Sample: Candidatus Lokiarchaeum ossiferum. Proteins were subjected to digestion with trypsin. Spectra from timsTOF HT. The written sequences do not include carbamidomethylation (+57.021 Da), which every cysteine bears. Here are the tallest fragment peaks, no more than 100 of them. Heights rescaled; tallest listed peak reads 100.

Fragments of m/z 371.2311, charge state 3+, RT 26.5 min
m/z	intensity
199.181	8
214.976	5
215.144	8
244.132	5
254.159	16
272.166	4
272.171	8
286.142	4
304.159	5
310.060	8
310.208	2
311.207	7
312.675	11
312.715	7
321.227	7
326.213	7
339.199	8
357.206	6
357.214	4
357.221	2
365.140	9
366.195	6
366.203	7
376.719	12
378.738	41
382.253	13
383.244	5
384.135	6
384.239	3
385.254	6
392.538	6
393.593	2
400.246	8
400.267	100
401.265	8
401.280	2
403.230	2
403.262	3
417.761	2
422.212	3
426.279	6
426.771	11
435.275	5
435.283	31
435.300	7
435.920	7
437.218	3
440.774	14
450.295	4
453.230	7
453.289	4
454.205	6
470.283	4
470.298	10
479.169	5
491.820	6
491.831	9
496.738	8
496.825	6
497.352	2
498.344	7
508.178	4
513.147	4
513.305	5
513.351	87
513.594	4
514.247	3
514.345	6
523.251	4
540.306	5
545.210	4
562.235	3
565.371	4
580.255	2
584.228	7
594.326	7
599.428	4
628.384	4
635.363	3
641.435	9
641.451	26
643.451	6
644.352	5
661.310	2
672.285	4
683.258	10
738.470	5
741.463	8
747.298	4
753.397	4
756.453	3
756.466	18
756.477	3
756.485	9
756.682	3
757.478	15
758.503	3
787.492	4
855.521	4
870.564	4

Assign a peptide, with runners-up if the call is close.
ELIDKLPRK [0.99]

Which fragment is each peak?
ion	m/z
PR internal	254.159
y5-NH3²⁺	312.715
y5²⁺	321.227
IDK internal	357.214
y6²⁺	378.738
y3-NH3	383.244
y3	400.267
y7-H2O²⁺	426.279
y7-NH3²⁺	426.771
y7²⁺	435.283
b4-H2O	453.230
LIDK internal	470.298
y8²⁺	491.820
y4	513.351
y5	641.451
y6-H2O	738.470
y6	756.477

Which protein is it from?
Uncharacterized protein (NEF87_001187, A0ABY6HR78), residues 60 to 68.

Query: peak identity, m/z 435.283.
What appears at m/z 435.283 is y7²⁺, namely the last 7 residues (IDKLPRK), charge 2+.

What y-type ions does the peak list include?
y3, y4, y5, y6, y7 and y8.